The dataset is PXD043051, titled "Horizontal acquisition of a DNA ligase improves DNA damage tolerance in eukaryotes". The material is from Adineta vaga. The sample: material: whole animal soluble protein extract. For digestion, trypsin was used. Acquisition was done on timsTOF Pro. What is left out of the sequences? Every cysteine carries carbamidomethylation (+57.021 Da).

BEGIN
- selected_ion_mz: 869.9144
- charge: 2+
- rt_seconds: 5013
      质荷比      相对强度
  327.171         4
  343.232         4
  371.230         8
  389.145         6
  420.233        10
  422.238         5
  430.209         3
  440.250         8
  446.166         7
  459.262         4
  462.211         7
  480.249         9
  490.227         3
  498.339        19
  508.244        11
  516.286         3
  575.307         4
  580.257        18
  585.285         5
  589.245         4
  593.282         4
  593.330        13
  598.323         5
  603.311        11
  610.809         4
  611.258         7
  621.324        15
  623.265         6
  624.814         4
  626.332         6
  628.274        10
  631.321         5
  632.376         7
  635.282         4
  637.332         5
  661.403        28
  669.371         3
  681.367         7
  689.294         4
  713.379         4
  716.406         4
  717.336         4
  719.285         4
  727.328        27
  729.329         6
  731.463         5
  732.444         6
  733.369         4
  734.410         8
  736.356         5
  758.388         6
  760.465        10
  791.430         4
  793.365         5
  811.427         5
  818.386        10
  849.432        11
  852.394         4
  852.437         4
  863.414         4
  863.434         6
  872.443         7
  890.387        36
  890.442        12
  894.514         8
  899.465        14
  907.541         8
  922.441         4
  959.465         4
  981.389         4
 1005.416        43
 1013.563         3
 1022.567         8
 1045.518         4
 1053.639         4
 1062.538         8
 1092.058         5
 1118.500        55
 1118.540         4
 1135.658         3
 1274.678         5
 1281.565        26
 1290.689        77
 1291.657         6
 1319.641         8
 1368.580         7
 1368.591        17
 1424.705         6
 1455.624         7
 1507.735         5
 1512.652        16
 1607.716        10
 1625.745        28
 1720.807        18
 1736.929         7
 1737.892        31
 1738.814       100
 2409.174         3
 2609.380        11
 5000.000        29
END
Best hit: LLGSSYLDYFCCLK, 0.99
PTMs: only the fixed ones | Molecular formula: C79H119N17O23S2 | Calculated monoisotopic mass: 1737.8106 Da | Error: +2.1 ppm | Explained intensity: 43% | Precursor neutral mass: 1737.814 Da | Residues the ladder does not order: C12-K14
Fragment annotation:
| m/z | ion |
|---|---|
| 343.232 | a4 |
| 371.230 | b4 |
| 420.233 | y3 |
| 440.250 | b5-H2O |
| 580.257 | y4 |
| 593.330 | a6 |
| 603.311 | b6-H2O |
| 621.324 | b6 |
| 716.406 | b7-H2O |
| 727.328 | y5 |
| 734.410 | b7 |
| 849.432 | b8 |
| 890.387 | y6 |
| 1005.416 | y7 |
| 1118.500 | y8 |
| 1281.565 | y9 |
| 1368.591 | y10 |
| 1455.624 | y11 |
| 1512.652 | y12 |
| 1607.716 | y13-H2O |
| 1625.745 | y13 |
| 1738.814 | precursor |